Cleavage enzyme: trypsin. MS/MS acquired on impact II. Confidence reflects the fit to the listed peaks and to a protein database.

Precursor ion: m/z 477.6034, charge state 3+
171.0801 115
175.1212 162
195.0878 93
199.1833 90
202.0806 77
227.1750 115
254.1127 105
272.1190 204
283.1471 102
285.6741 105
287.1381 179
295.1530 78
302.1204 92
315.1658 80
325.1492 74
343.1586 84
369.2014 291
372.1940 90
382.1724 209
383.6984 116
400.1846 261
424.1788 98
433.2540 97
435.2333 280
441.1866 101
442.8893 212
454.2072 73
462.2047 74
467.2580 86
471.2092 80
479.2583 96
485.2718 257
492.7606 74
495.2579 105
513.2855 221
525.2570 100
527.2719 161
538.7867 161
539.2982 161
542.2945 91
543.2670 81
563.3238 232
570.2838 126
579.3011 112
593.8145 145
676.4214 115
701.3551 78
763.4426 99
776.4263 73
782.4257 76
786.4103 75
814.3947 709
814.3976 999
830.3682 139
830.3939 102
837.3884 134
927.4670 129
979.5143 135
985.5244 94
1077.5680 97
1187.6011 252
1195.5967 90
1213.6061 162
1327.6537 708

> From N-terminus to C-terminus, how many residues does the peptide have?
12 amino acid residues.

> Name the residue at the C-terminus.
Arginine (R)

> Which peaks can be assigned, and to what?
- y1 +R, 175.1212
- y3 +PY, 435.2333
- y4 +K, 563.3238
- y5 +I, 676.4214
- y6 +S, 763.4426
- y8 +DT, 979.5143
- y9^2 +P, 538.7867
- b2 +LI, 227.1750
- y10-17, 1187.6011
- y10-18^2, 593.8145
- a2, 199.1833

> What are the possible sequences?
1. LIQPDTSIKPYR (99%)